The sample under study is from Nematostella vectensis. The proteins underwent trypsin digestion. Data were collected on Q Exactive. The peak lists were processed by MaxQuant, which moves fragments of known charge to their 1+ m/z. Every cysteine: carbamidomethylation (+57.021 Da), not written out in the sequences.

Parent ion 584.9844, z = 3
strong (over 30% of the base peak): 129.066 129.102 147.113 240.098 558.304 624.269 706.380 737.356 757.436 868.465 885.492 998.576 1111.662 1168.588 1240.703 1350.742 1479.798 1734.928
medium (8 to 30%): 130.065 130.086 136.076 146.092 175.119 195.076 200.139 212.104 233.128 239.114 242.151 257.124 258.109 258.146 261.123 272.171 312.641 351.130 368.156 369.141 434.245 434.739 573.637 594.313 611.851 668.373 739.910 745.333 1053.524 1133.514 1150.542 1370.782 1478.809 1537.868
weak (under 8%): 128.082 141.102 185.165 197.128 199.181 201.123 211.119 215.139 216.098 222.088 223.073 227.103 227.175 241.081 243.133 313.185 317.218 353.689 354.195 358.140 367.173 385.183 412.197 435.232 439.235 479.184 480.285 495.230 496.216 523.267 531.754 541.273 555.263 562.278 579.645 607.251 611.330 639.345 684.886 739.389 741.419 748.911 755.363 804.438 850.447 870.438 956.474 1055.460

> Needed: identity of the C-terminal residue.
K, lysine.

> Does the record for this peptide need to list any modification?
No.

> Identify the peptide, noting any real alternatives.
QQQQEILQAKPWQK
Assignment confidence: almost certain
Also possible: none in contention

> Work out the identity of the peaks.
147.113 y1, 558.304 y4, 757.436 y6, 885.492 y7, 998.576 y8, 1111.662 y9, 1240.703 y10, 684.886 y11²⁺, 748.911 y12²⁺, 257.124 b2, 385.183 b3, 755.363 b6, 129.102 y1-H2O, 130.086 y1-NH3, 258.146 y2-NH3, 541.273 y4-NH3, 434.739 y7-NH3²⁺, 611.851 y10-H2O²⁺, 1350.742 y11-H2O, 1478.809 y12-H2O, 1479.798 y12-NH3, 739.910 y12-H2O²⁺, 239.114 b2-H2O, 240.098 b2-NH3, 367.173 b3-H2O, 368.156 b3-NH3, 495.230 b4-H2O, 496.216 b4-NH3, 624.269 b5-H2O, 737.356 b6-H2O, 850.447 b7-H2O, 199.181 IL-CO internal, 200.139 AK internal, 215.139 EI-CO internal, 227.175 IL internal, 242.151 LQ internal, 243.133 EI internal, 258.109 QE internal, 313.185 LQA internal, 412.197 PWQ internal